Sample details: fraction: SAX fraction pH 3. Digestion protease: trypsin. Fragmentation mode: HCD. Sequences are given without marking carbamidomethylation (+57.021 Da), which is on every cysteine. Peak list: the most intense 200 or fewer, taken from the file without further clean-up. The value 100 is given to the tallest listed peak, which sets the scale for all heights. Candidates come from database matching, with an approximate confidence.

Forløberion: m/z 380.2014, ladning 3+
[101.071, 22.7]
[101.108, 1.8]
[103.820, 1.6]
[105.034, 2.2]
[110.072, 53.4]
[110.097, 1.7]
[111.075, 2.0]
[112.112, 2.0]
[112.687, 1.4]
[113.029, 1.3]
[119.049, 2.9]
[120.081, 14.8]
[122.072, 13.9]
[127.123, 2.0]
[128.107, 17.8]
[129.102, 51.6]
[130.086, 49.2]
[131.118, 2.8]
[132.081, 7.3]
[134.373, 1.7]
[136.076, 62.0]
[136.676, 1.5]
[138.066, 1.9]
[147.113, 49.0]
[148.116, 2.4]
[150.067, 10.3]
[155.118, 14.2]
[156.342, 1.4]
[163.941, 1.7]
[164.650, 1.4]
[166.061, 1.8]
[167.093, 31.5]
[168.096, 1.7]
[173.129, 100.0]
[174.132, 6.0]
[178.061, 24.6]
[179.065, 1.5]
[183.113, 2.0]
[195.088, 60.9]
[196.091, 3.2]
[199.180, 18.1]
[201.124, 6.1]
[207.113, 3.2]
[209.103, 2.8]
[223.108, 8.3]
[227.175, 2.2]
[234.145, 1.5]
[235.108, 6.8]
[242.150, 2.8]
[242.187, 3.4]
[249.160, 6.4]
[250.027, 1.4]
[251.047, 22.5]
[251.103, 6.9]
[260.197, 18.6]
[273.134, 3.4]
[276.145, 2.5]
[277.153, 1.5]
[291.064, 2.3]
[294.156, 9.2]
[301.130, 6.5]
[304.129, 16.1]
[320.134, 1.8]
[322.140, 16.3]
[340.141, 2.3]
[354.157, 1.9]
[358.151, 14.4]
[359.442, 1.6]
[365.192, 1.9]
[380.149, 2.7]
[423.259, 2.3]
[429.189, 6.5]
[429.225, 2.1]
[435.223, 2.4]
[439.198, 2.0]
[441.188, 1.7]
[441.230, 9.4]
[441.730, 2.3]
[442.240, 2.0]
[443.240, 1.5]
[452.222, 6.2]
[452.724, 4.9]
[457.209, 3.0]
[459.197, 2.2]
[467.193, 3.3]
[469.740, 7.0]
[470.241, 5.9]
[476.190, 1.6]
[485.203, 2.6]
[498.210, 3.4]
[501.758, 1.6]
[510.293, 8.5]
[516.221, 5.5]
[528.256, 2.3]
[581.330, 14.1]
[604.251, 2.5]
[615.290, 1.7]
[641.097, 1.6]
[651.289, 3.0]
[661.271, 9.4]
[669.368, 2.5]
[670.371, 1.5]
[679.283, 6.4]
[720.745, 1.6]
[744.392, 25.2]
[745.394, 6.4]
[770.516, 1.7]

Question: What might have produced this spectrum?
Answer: TVGHYASYIK
Confidence: 0.99
Other contenders: none found

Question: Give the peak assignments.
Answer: 173.129 (a(2)+), 136.076 (imm Y), 195.088 (GH internal), 110.072 (imm H), 129.102 (y(1)-H2O+), 130.086 (y(1)-NH3+), 147.113 (y(1)+), 167.093 (GH-CO internal), 744.392 (y(6)+), 260.197 (y(2)+), 322.140 (YAS internal), 304.129 (YAS-H2O internal), 358.151 (GHY internal), 581.330 (y(5)+), 441.230 (y(7)++), 294.156 (VGH internal), 510.293 (y(4)+), 223.108 (SY-CO internal), 469.740 (y(8)++), 251.103 (SY internal), 235.108 (YA internal), 301.130 (HY internal), 429.189 (GHYA internal), 249.160 (YI-CO internal), 745.394 (y(6)+ 13C), 201.124 (b(2)+), 174.132 (a(2)+ 13C), 470.241 (y(8)++ 13C), 273.134 (HY-CO internal), 242.187 (y(2)-H2O+), 196.091 (GH internal 13C), 207.113 (YA-CO internal), 485.203 (YASY internal), 435.223 (ASYI internal), 148.116 (y(1)+ 13C), 423.259 (y(3)+), 441.730 (y(7)++ 13C), 459.197 (HYAS internal), 111.075 (imm H 13C), 183.113 (b(2)-H2O+), 101.108 (imm K), 168.096 (GH-CO internal 13C), 277.153 (YI internal)